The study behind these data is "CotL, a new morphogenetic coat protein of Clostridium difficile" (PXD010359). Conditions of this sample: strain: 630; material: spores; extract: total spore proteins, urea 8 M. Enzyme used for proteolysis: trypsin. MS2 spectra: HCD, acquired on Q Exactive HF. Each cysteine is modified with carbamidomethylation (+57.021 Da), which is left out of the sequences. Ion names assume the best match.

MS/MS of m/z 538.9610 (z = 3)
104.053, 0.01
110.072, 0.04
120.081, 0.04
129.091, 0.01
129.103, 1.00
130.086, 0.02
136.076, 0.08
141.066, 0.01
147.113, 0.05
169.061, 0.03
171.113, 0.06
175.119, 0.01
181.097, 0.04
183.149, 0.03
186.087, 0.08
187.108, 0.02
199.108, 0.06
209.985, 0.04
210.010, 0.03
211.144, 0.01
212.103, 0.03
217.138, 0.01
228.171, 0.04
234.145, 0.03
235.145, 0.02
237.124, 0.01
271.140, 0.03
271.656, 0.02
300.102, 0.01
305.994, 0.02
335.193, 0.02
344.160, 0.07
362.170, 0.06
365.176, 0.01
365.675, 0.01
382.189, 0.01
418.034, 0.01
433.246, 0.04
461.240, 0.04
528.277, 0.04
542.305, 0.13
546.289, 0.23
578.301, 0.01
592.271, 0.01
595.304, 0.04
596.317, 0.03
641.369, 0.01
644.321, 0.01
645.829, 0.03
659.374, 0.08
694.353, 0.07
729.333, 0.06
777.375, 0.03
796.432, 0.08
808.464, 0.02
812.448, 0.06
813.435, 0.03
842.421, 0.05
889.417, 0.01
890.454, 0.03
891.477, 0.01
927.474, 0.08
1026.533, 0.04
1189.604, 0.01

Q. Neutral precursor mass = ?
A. Taking the proton mass 1.00728 off the m/z and then multiplying by 3 gives 1613.861 Da.

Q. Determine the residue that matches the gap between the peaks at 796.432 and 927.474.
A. The separation is 131.042, consistent with methionine (M) at residue mass 131.040.

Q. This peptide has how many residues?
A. Length: 14 residues.

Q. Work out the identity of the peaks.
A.
* 104.053 = immonium M
* 110.072 = immonium H
* 129.103 = y1-H2O
* 130.086 = y1-NH3
* 136.076 = immonium Y
* 147.113 = y1
* 211.144 = b2-NH3
* 228.171 = b2
* 234.145 = y2
* 335.193 = y3
* 344.160 = int. PTY-H2O
* 362.170 = int. PTY
* 382.189 = int. MHL
* 461.240 = int. PTYV
* 528.277 = y5-H2O
* 546.289 = y5
* 595.304 = y10^2+
* 641.369 = y6-H2O
* 645.829 = y11^2+
* 659.374 = y6
* 694.353 = y12^2+
* 796.432 = y7
* 927.474 = y8
* 1026.533 = y9
* 1189.604 = y10

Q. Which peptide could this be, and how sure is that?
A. VKPTYVMHLPNTSK [0.99]

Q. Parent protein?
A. 2-hydroxyacyl-CoA dehydratase (CD630_17490, Q186V7), residues 118 to 131.

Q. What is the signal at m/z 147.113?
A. That's y1 at m/z 147.113, in other words the last residue (K), charge 1+.

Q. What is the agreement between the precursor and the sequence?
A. theoretical_mz=538.9606; error=+0.8 ppm.

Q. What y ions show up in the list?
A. y1, y2, y3, y5, y6, y7, y8, y9, y10, y11 and y12.